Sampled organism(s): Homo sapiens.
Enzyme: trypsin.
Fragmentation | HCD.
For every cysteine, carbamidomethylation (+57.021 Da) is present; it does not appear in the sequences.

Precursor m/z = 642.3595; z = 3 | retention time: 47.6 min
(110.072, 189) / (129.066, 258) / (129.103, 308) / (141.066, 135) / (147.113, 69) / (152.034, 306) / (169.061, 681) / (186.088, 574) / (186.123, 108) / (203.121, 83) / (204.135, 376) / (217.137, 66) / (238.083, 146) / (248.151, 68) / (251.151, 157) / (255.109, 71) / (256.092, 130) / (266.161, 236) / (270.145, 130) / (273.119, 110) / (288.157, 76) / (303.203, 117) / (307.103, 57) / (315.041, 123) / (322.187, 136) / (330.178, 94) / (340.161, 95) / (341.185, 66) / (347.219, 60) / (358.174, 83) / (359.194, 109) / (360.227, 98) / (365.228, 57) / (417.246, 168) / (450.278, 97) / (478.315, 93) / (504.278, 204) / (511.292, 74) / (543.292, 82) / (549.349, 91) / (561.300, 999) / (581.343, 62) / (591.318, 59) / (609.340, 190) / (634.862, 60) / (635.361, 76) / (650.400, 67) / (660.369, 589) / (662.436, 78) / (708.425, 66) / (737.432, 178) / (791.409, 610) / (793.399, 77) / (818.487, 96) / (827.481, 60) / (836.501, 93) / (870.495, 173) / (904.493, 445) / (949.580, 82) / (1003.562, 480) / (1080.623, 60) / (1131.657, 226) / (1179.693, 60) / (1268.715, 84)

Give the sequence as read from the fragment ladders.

The precursor ion (m/z 642.3595, charge 3+) has a neutral mass of 1924.057 Da.

y ladder as read from the C-terminus, with water plus a proton (19.018) as the base:
y1 147.113: +128.095 = K
y2 204.135: +57.022 = G
y3 303.203: +99.068 = V
y4 360.227: +57.024 = G
y5 417.246: +57.019 = G
y6 504.278: +87.032 = S
y7 561.300: +57.022 = G
y8 660.369: +99.069 = V
y9 791.409: +131.040 = M
y10 904.493: +113.084 = L/I
y11 1003.562: +99.069 = V
y12 1131.657: +128.095 = K
y13 1268.715: +137.058 = H
From: last y ion; to: whole peptide (MH+); difference: 656.35 = a gap that this step does not resolve

The b ladder begins at 1.007 (a proton) and is read from the N-terminus:
b2 186.088: +185.081 = a gap consistent with A + N, or G + Q
b3 273.119: +87.031 = S

From b 273.119, y 1268.715 and the neutral mass: 384.24 = a gap that this step does not resolve

Partial sequence: [gap 185.081]S[gap 384.24]HKVLMVGSGGVGK. L stands for leucine or isoleucine, which have the same mass.

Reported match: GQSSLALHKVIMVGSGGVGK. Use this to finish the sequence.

Gap 185.081 -> GQ (185.080)
Gap 384.24 -> SLAL (384.237)
Calculated mass 1924.056 Da; observed 1924.057 Da.

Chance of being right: 0.99
Fragment ions:
110.072 → immonium H
129.103 → y_1-H2O
147.113 → y_1
169.061 → b_2-NH3
186.088 → b_2
186.123 → y_2-H2O
204.135 → y_2
251.151 → int(LH)
255.109 → b_3-H2O
256.092 → b_3-NH3
266.161 → int(HK)
270.145 → int(SSL-H2O)
273.119 → b_3
288.157 → int(SSL)
303.203 → y_3
322.187 → int(ALH)
359.194 → int(SSLA)
360.227 → y_4
365.228 → int(HKV)
417.246 → y_5
478.315 → int(LHKV)
504.278 → y_6
511.292 → b_10++
543.292 → y_7-H2O
561.300 → y_7
634.862 → y_13++
635.361 → y_13++ iso1
660.369 → y_8
791.409 → y_9
870.495 → y_18++
904.493 → y_10
1003.562 → y_11
1131.657 → y_12
1268.715 → y_13